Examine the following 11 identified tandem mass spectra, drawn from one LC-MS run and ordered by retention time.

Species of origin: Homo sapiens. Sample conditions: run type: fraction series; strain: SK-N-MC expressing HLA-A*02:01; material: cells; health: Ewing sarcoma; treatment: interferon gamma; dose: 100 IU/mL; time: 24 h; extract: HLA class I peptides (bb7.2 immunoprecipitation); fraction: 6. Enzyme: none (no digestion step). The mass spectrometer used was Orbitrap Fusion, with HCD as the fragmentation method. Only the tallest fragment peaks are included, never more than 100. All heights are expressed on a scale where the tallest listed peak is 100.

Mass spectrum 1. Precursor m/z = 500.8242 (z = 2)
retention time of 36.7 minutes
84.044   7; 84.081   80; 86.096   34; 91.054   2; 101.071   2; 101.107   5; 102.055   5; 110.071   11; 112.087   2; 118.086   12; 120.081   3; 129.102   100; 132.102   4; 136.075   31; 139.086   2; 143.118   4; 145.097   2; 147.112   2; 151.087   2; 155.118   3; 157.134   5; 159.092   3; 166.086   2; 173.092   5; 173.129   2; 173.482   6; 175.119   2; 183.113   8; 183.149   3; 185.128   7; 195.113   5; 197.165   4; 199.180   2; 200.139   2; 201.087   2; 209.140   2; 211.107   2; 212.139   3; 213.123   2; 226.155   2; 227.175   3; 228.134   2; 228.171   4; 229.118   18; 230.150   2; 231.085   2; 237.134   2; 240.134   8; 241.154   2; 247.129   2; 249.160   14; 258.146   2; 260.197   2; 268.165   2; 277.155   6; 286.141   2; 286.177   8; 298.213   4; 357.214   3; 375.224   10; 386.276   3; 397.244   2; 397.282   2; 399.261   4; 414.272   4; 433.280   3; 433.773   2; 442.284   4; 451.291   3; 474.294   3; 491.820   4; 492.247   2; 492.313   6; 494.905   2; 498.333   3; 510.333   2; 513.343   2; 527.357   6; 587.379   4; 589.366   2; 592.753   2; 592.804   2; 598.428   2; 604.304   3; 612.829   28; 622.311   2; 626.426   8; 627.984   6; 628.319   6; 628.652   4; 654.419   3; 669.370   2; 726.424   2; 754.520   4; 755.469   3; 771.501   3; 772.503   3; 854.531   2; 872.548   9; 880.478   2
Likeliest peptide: KTAILVKEV [confident]
Mods: none | Precursor mass error: +1.0 ppm | Explained intensity: 43% | Measured neutral mass: 999.634 Da
Peaks accounted for: 84.081 immonium K-NH3; 86.096 immonium L/I; 229.118 y2-H2O; 118.086 y1; 375.224 y3; 872.548 y8; 626.426 b6; 286.177 TAI internal; 84.044 immonium E-H2O; 492.313 p-NH3²⁺; 527.357 b5; 101.107 a1; 102.055 immonium E; 414.272 b4; 399.261 TAIL internal; 491.820 p-H2O²⁺; 754.520 b7; 587.379 y5; 298.213 AIL internal; 442.284 b8²⁺; 212.139 b2-H2O; 433.280 b8-H2O²⁺; 474.294 y4; 357.214 y3-H2O; 771.501 y7; 386.276 a4; 213.123 b2-NH3; 230.150 b2; 397.282 AILV internal; 397.244 b4-NH3; 247.129 y2; 268.165 TAI-H2O internal; 854.531 y8-H2O; 433.773 b8-NH3²⁺; 598.428 a6; 510.333 b5-NH3

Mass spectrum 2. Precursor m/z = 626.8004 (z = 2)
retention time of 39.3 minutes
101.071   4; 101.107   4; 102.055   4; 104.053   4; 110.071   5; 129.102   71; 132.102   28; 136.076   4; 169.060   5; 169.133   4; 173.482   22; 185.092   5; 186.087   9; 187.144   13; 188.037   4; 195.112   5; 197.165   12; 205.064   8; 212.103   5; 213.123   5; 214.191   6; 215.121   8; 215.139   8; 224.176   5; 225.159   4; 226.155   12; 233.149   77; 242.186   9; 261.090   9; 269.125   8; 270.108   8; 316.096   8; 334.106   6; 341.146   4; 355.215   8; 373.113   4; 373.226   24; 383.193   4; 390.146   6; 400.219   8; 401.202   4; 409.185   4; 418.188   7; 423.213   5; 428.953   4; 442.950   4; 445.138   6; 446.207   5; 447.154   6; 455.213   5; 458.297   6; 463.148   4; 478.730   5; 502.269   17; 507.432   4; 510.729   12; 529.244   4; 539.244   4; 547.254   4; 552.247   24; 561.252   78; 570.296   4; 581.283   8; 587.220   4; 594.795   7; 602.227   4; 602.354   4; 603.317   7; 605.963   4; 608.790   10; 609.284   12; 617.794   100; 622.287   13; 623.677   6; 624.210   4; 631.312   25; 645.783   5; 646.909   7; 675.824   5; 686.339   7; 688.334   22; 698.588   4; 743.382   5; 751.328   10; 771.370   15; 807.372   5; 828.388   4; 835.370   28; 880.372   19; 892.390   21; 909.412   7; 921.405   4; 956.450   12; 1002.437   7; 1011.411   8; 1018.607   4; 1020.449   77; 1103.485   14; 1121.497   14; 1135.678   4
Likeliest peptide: KIMEEGM(+15.99)GQTI [confident]
Mods: oxidation on M7 | Precursor mass error: +1.9 ppm | Explained intensity: 68% | Measured neutral mass: 1251.586 Da
Peaks accounted for: 617.794 p-H2O²⁺; 561.252 b10²⁺; 233.149 y2; 1020.449 b9; 835.370 b7; 132.102 y1; 631.312 b5; 373.226 b3; 552.247 b10-H2O²⁺; 688.334 b6; 892.390 b8; 880.372 y8; 502.269 b4; 771.370 b7-CH4SO; 1103.485 b10-H2O; 1121.497 b10; 622.287 y6; 510.729 b9²⁺; 956.450 b9-CH4SO; 751.328 y7; 242.186 b2; 261.090 ME internal; 186.087 GQ internal; 1011.411 y9; 355.215 b3-H2O; 400.219 y4-H2O; 205.064 GM(+15.99) internal; 316.096 EGM(+15.99)-H2O internal; 215.139 y2-H2O; 418.188 b7²⁺; 603.317 a5; 1002.437 b9-H2O; 447.154 MEEG internal; 390.146 GM(+15.99)GQ internal; 334.106 EGM(+15.99) internal; 214.191 a2; 224.176 b2-H2O; 807.372 a7; 101.107 a1; 104.053 immonium M; 102.055 immonium E; 401.202 y4-NH3; 547.254 y5-H2O; 409.185 b7-H2O²⁺; 828.388 b8-CH4SO; 101.071 immonium Q; 463.148 EEGM(+15.99) internal; 225.159 b2-NH3

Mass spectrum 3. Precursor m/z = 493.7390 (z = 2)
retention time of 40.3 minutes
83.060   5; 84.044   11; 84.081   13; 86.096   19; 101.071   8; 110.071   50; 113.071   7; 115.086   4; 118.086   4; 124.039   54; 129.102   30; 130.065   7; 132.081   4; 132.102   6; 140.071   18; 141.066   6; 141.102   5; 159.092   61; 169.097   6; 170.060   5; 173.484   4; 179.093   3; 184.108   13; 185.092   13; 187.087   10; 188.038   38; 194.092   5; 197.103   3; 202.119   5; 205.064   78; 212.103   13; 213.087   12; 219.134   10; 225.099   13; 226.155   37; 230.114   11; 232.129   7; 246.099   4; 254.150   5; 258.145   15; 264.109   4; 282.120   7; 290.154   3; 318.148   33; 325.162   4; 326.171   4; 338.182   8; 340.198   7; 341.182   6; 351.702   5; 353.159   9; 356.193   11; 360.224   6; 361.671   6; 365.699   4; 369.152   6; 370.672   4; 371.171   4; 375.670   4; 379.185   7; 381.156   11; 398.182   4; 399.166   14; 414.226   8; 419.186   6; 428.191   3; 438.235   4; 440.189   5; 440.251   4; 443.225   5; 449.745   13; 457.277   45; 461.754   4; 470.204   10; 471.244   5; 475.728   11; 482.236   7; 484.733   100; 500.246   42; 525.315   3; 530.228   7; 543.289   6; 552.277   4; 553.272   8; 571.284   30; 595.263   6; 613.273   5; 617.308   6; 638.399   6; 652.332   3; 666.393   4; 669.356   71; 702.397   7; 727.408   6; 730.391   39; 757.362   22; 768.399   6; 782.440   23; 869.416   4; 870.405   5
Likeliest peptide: QTWAGSHSL [confident]
Mods: none | Precursor mass error: +1.7 ppm | Explained intensity: 39% | Measured neutral mass: 985.463 Da
Peaks accounted for: 484.733 p-H2O²⁺; 159.092 immonium W; 110.071 immonium H; 500.246 y5; 571.284 y6; 757.362 y7; 86.096 immonium L/I; 399.166 b3-NH3; 212.103 b2-H2O; 213.087 b2-NH3; 356.193 y3; 84.044 immonium Q-NH3; 230.114 b2; 219.134 y2; 470.204 b4-NH3; 353.159 AGSH internal; 101.071 a1; 553.272 y6-H2O; 338.182 y3-H2O; 379.185 y7²⁺; 282.120 GSH internal; 482.236 y5-H2O; 369.152 GSHS internal; 419.186 b8-H2O²⁺; 132.102 y1; 202.119 a2; 443.225 y4; 613.273 b6-H2O; 264.109 GSH-H2O internal; 375.670 b7-H2O²⁺; 398.182 b3-H2O; 428.191 b8²⁺
Probable co-eluting peptide: GM(+15.99)LPDPKNV, charge 2, m/z 493.75; its peaks: 118.086 y1; 205.064 b2; 232.129 y2; 318.148 b3; 360.224 y3; 457.277 y4; 530.228 b5; 669.356 y6; 782.440 y7; 869.416 b8

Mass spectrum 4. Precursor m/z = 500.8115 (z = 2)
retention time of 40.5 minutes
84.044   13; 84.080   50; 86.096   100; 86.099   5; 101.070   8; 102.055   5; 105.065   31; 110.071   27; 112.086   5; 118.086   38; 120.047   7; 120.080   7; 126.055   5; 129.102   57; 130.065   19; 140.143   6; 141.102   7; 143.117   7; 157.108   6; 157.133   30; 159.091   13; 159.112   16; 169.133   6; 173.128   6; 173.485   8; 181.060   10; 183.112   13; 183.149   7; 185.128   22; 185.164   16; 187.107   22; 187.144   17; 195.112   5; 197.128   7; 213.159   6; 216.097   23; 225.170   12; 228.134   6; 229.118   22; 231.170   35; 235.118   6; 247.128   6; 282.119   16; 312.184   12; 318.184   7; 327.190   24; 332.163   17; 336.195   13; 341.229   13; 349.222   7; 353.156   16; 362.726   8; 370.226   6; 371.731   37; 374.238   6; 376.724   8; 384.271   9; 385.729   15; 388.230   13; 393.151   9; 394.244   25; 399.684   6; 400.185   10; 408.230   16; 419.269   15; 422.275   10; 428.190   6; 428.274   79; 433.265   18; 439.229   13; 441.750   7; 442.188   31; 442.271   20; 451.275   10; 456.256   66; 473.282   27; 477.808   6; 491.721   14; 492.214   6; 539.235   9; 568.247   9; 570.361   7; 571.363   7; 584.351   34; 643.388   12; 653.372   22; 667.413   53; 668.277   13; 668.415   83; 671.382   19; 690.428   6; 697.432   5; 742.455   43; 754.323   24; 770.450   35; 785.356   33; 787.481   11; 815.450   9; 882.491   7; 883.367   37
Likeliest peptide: RLADKSVLV [confident]
Mods: none | Precursor mass error: +0.8 ppm | Explained intensity: 32% | Measured neutral mass: 999.608 Da
Peaks accounted for: 86.096 immonium L/I; 456.256 b4; 84.080 immonium K-NH3; 742.455 a7; 118.086 y1; 770.450 b7; 231.170 y2; 584.351 b5; 327.190 b6-H2O²⁺; 653.372 b6-H2O; 442.271 b8²⁺; 671.382 b6; 433.265 b8-H2O²⁺; 385.729 b7²⁺; 341.229 b3; 336.195 b6²⁺; 439.229 b4-NH3; 643.388 a6; 376.724 b7-H2O²⁺; 213.159 y2-H2O; 112.086 immonium R-NH3
Probable co-eluting peptide: ALM(+15.99)PPVKQV, charge 2, m/z 499.79; its peaks: 185.128 b2; 332.163 b3; 374.238 y3; 570.361 y5; 667.413 y6

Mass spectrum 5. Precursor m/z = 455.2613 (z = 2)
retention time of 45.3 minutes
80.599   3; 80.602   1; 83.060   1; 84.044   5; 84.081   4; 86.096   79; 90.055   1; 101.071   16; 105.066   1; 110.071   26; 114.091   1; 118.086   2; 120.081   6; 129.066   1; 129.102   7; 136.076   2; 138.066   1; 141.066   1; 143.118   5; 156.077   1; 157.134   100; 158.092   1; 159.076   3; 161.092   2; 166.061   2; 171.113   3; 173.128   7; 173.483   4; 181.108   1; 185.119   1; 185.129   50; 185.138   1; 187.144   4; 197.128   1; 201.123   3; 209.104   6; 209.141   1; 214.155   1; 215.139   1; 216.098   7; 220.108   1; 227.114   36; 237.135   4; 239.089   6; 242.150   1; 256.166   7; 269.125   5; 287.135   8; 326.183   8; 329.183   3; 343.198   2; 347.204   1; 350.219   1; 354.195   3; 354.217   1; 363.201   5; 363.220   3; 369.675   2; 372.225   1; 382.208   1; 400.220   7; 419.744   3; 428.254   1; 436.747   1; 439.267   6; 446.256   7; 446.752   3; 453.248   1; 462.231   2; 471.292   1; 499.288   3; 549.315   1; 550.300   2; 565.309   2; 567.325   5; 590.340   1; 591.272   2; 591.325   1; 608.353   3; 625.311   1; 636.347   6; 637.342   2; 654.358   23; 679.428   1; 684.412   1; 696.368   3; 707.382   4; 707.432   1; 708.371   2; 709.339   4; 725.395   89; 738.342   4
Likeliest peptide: AIASQLVHA [confident]
Mods: none | Precursor mass error: +0.1 ppm | Explained intensity: 81% | Measured neutral mass: 908.508 Da
Peaks accounted for: 157.134 a2; 725.395 y7; 86.096 immonium L/I; 185.129 b2; 227.114 y2; 110.071 immonium H; 654.358 y6; 101.071 immonium Q; 326.183 y3; 287.135 ASQ internal; 400.220 IASQ internal; 216.098 SQ internal; 446.256 p-H2O²⁺; 256.166 b3; 209.104 y2-H2O; 439.267 y4; 636.347 y6-H2O; 269.125 ASQ-H2O internal; 363.201 y7²⁺; 84.044 immonium Q-NH3; 567.325 y5; 237.135 VH internal; 707.382 y7-H2O; 329.183 SQL internal; 159.076 AS internal; 446.752 p-NH3²⁺; 419.744 y8²⁺; 354.195 y7-H2O²⁺; 550.300 y5-NH3; 708.371 y7-NH3; 343.198 b4; 209.141 VH-CO internal; 90.055 y1; 428.254 SQLV internal; 350.219 LVH internal; 141.066 AS-H2O internal; 242.150 QL internal; 214.155 QL-CO internal; 453.248 b5-H2O

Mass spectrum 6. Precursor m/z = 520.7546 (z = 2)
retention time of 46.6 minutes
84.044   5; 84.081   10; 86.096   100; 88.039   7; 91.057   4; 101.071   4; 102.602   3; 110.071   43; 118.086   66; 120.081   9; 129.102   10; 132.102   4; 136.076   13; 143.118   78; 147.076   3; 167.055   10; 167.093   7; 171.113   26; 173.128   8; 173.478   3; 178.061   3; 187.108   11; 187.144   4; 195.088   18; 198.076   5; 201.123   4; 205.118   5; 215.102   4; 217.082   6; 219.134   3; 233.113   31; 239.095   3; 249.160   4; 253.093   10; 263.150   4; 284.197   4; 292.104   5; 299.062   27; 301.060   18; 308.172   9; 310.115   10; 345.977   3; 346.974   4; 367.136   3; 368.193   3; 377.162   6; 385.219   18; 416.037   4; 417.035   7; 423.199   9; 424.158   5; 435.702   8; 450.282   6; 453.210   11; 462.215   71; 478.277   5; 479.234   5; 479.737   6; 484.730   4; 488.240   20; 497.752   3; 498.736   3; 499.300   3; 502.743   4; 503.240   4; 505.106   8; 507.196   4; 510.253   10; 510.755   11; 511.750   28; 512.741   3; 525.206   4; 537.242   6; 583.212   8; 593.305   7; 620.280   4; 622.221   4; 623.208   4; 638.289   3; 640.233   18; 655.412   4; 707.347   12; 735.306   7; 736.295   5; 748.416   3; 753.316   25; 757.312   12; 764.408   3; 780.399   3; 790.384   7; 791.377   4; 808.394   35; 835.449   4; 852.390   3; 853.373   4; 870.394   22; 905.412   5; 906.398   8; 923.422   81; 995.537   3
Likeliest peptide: GLLGHDNTDV [confident]
Mods: none | Precursor mass error: +1.2 ppm | Explained intensity: 64% | Measured neutral mass: 1039.495 Da
Peaks accounted for: 86.096 immonium L/I; 923.422 b9; 143.118 a2; 462.215 b9²⁺; 118.086 y1; 110.071 immonium H; 808.394 b8; 233.113 y2; 511.750 p-H2O²⁺; 171.113 b2; 870.394 y8; 195.088 GH internal; 757.312 y7; 707.347 b7; 453.210 b9-H2O²⁺; 253.093 HD internal; 310.115 GHD internal; 423.199 LGHD internal; 308.172 LGH internal; 906.398 b9-NH3; 435.702 y8²⁺; 88.039 immonium D; 167.093 GH-CO internal; 593.305 b6; 790.384 b8-H2O; 217.082 TD internal; 450.282 a5; 478.277 b5; 424.158 GHDN internal; 905.412 b9-H2O; 284.197 b3; 215.102 y2-H2O; 853.373 y8-NH3; 852.390 y8-H2O; 780.399 a8; 367.136 HDN internal

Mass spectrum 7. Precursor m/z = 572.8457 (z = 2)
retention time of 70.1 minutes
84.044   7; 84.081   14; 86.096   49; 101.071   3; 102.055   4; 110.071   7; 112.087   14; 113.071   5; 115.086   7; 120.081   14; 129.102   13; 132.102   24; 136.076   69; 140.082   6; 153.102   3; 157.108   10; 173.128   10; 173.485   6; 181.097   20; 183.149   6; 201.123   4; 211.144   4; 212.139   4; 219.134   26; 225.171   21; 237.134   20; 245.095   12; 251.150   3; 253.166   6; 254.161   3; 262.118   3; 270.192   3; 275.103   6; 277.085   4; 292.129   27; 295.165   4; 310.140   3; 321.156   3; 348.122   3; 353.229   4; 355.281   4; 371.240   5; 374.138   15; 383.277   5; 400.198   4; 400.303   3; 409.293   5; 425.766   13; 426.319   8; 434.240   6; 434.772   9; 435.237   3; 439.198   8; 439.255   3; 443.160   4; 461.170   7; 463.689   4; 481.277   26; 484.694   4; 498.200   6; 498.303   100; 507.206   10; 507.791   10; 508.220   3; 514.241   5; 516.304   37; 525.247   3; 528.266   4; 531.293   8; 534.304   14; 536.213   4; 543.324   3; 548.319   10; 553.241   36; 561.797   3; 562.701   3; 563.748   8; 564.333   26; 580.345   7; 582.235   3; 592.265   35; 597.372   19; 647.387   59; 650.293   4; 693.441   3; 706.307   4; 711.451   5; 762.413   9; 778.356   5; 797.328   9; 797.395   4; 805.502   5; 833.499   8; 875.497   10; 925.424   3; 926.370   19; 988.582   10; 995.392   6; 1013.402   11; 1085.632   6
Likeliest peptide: RLLDVPRYL [confident]
Mods: none | Precursor mass error: +0.4 ppm | Explained intensity: 44% | Measured neutral mass: 1143.677 Da
Peaks accounted for: 498.303 b4; 136.076 immonium Y; 647.387 y5; 86.096 immonium L/I; 564.333 p-NH3²⁺; 481.277 b4-NH3; 132.102 y1; 597.372 b5; 112.087 immonium R-NH3; 425.766 b7²⁺; 875.497 y7; 988.582 y8; 548.319 y4; 762.413 y6; 531.293 y4-NH3; 833.499 b7-NH3; 580.345 b5-NH3; 434.240 y3-NH3; 253.166 b2-NH3; 383.277 b3; 295.165 y2; 353.229 VPR internal; 355.281 a3; 270.192 b2; 254.161 PR internal
Probable co-eluting peptide: YQFNPM(+15.99)ESI, charge 2, m/z 572.75; its peaks: 219.134 y2; 292.129 b2; 439.198 b3; 553.241 b4; 592.265 y5; 650.293 b5; 706.307 y6; 797.328 b6; 926.370 b7; 1013.402 b8

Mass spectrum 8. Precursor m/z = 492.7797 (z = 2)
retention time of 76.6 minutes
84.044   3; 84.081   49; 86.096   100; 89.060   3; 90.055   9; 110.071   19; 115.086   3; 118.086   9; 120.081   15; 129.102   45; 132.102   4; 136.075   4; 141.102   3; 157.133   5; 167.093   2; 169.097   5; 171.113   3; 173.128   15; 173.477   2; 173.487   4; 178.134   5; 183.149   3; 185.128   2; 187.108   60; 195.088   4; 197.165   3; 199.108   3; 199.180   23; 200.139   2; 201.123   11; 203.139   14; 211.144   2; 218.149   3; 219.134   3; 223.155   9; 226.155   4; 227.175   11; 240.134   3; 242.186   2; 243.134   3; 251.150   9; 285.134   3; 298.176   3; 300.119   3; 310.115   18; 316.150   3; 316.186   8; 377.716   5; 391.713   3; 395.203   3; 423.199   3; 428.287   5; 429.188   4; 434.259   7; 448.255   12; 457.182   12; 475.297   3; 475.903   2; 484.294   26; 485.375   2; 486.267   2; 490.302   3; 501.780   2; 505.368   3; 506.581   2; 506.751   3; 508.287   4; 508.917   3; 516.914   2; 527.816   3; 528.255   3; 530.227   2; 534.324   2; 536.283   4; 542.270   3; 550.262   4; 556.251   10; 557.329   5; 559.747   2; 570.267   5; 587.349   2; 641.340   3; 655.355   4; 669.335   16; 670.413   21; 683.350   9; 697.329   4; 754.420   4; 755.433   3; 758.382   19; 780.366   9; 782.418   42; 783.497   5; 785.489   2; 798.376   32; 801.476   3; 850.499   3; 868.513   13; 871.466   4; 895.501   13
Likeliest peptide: LLDGHFVLA [confident]
Mods: none | Precursor mass error: +0.8 ppm | Explained intensity: 39% | Measured neutral mass: 983.545 Da
Peaks accounted for: 86.096 immonium L/I; 782.418 b7; 199.180 a2; 110.071 immonium H; 758.382 y7; 310.115 DGH internal; 120.081 immonium F; 203.139 y2; 895.501 b8; 448.255 b8²⁺; 457.182 DGHF internal; 227.175 b2; 683.350 b6; 90.055 y1; 536.283 b5; 871.466 y8; 655.355 a6; 508.287 a5; 754.420 a7; 391.713 b7²⁺; 423.199 LDGH internal; 185.128 y2-H2O

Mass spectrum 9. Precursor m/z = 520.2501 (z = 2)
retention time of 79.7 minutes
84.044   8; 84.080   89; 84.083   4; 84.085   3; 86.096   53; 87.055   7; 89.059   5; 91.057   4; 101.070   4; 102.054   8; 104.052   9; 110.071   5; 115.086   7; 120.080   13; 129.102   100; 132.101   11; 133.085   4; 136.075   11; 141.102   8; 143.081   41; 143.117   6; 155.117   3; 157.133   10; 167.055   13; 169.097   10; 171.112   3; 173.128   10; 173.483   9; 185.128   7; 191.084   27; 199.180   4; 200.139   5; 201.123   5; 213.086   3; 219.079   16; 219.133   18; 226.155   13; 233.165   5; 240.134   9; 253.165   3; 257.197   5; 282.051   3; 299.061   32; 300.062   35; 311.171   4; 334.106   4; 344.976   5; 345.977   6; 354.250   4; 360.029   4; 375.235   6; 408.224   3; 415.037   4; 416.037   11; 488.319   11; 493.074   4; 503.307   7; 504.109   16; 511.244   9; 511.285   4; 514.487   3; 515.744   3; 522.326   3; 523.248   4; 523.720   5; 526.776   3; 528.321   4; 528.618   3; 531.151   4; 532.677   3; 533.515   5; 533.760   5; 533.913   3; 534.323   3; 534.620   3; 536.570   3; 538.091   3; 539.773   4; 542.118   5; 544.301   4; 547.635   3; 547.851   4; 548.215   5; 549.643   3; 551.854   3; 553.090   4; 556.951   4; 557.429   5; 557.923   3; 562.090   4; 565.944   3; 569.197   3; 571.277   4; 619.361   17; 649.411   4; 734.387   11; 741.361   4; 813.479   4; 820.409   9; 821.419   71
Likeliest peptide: SMSDMLRSL [confident]
Mods: none | Precursor mass error: +1.8 ppm | Explained intensity: 27% | Measured neutral mass: 1038.486 Da
Peaks accounted for: 821.419 y7; 86.096 immonium L/I; 191.084 a2; 219.133 y2; 619.361 y5; 219.079 b2; 734.387 y6; 132.101 y1; 488.319 y4; 511.244 p-H2O²⁺; 104.052 immonium M; 375.235 y3; 201.123 y2-H2O; 334.106 MSD internal

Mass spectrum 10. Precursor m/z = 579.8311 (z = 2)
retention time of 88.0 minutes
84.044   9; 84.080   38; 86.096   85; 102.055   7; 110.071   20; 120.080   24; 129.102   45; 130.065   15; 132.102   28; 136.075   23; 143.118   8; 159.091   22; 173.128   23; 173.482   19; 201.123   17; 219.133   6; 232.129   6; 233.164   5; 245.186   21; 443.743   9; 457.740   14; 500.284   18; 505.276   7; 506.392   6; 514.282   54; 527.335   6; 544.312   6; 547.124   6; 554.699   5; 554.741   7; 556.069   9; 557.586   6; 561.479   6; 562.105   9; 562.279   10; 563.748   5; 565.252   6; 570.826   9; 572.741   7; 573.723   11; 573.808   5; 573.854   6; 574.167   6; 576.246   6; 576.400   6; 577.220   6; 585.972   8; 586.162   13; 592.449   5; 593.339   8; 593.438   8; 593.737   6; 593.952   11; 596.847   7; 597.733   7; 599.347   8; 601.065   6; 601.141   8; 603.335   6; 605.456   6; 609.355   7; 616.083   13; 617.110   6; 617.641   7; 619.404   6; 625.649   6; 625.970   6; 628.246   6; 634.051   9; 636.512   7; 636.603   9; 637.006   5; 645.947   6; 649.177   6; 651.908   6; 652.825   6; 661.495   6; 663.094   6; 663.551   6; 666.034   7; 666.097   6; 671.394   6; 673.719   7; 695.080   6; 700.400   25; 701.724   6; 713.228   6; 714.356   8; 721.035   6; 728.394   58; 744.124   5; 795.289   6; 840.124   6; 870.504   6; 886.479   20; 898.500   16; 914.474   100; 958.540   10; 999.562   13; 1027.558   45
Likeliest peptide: SLIREEWLL [confident]
Mods: none | Precursor mass error: +2.7 ppm | Explained intensity: 45% | Measured neutral mass: 1157.648 Da
Peaks accounted for: 914.474 b7; 86.096 immonium L/I; 728.394 b6; 514.282 b8²⁺; 1027.558 b8; 132.102 y1; 700.400 a6; 173.128 a2; 159.091 immonium W; 245.186 y2; 886.479 a7; 201.123 b2; 457.740 b7²⁺; 999.562 a8; 958.540 y7; 84.044 immonium E-H2O; 570.826 p-H2O²⁺; 599.347 b5; 505.276 b8-H2O²⁺; 102.055 immonium E

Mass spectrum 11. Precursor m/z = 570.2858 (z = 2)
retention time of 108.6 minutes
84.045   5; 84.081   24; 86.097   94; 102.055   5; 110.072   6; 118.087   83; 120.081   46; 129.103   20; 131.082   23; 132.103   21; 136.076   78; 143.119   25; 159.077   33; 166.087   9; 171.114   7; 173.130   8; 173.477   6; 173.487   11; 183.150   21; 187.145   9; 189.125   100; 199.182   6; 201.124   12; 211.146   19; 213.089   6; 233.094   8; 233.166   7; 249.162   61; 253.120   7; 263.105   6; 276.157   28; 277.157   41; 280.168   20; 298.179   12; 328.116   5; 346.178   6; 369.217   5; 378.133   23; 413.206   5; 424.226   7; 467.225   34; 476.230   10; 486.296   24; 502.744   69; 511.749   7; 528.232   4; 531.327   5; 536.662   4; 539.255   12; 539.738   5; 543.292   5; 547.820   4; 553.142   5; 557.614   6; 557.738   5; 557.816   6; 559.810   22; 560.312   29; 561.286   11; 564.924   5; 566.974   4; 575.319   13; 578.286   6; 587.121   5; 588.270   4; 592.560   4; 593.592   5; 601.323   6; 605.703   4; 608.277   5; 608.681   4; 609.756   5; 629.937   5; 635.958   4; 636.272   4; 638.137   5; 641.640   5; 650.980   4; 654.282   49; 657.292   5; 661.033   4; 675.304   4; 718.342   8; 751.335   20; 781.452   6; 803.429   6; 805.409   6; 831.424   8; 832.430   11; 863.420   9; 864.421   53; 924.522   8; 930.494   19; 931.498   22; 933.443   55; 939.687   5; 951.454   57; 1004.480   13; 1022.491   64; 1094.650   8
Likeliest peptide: YLFDDPLSAV [confident]
Mods: none | Precursor mass error: +2.1 ppm | Explained intensity: 65% | Measured neutral mass: 1138.557 Da
Peaks accounted for: 189.125 y2; 86.097 immonium L/I; 118.087 y1; 136.076 immonium Y; 1022.491 b9; 249.162 a2; 951.454 b8; 933.443 b8-H2O; 864.421 b7; 654.282 b5; 120.081 immonium F; 277.157 b2; 159.077 SA internal; 276.157 y3; 486.296 y5; 378.133 FDD internal; 131.082 SA-CO internal; 183.150 PL-CO internal; 280.168 PLS-H2O internal; 751.335 b6; 211.146 PL internal; 1004.480 b9-H2O; 539.255 b4; 298.179 PLS internal; 201.124 LS internal; 561.286 p-H2O²⁺; 863.420 y8; 173.130 LS-CO internal; 424.226 b3; 171.114 y2-H2O; 601.323 y6; 263.105 FD internal; 213.089 DP internal; 369.217 PLSA internal; 328.116 DDP internal; 413.206 DPLS internal; 636.272 b5-H2O